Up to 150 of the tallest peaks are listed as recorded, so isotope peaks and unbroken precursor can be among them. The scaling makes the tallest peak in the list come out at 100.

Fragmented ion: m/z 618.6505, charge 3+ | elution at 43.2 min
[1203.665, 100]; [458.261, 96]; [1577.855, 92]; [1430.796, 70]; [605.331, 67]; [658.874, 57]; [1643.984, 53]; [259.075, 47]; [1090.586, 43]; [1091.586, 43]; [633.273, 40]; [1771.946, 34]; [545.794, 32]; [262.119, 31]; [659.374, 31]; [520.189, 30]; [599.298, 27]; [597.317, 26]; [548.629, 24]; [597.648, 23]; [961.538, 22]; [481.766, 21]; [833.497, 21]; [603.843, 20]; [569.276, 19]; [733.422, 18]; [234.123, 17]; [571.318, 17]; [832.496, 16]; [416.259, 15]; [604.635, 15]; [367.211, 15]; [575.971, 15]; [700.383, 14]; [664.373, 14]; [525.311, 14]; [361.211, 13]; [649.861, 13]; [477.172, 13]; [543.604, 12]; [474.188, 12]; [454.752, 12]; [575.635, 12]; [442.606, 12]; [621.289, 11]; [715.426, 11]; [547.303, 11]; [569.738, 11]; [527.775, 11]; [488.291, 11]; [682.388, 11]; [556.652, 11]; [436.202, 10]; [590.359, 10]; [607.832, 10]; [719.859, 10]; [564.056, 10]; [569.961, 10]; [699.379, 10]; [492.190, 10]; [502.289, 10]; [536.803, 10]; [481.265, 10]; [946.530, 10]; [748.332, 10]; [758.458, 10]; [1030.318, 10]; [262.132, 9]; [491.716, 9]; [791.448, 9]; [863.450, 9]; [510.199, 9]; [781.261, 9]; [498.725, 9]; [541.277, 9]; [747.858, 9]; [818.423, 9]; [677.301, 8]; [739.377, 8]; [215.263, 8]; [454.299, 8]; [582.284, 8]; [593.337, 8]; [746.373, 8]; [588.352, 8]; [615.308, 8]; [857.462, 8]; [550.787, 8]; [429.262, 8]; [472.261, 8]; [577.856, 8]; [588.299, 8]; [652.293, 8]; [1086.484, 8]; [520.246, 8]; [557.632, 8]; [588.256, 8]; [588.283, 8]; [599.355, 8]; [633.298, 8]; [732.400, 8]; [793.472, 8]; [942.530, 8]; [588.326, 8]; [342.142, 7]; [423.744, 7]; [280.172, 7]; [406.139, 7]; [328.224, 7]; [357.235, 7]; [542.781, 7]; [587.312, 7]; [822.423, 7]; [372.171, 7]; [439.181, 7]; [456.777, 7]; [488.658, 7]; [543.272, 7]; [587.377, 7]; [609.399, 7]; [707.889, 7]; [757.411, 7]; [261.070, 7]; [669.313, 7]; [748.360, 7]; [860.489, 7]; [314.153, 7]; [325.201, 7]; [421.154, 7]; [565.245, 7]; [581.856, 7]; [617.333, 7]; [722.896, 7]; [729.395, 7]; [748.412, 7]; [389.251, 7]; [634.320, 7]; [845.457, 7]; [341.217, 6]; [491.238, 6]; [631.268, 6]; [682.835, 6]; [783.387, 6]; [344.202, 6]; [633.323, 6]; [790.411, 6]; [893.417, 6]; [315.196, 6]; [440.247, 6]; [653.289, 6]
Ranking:
1) EM(ox)FNILEEVKFPVDK - 99%
Molecular formula: C85H132N18O26S
Share of listed intensity explained: 48%
Bond coverage: 12 of 14
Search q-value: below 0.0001
Residues whose order the peaks leave open: V13-K15
Ion assignments: 1203.665 y10, 458.261 y4, 1577.855 y13, 1430.796 y12, 605.331 y5, 658.874 y11(2+), 259.075 b2-H2O, 1090.586 y9, 1091.586 y9 13C, 633.273 b5-H2O, 545.794 y9(2+), 262.119 int. FN, 659.374 y11(2+) 13C, 520.189 b4-H2O, 597.317 precursor-CH4SO(3+), 597.648 precursor-CH4SO(3+) 13C, 961.538 y8, 733.422 y6, 234.123 int. FN-CO, 832.496 y7, 367.211 y6(2+), 575.971 y14(3+) 13C, 361.211 y3, 649.861 y11-H2O(2+), 575.635 y14(3+), 715.426 y6-H2O, 488.291 int. FNIL, 481.265 y8(2+), 593.337 y10-H2O(2+), 472.261 y8-H2O(2+), 588.299 y5-NH3, 406.139 b3-H2O, 587.312 y5-H2O, 341.217 int. NIL, 893.417 b7, 440.247 y4-H2O

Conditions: The material is from Caulobacter vibrioides NA1000. The sample: strain: NA1000; material: whole cells. The proteins were cleaved with trypsin. MS used: timsTOF Pro.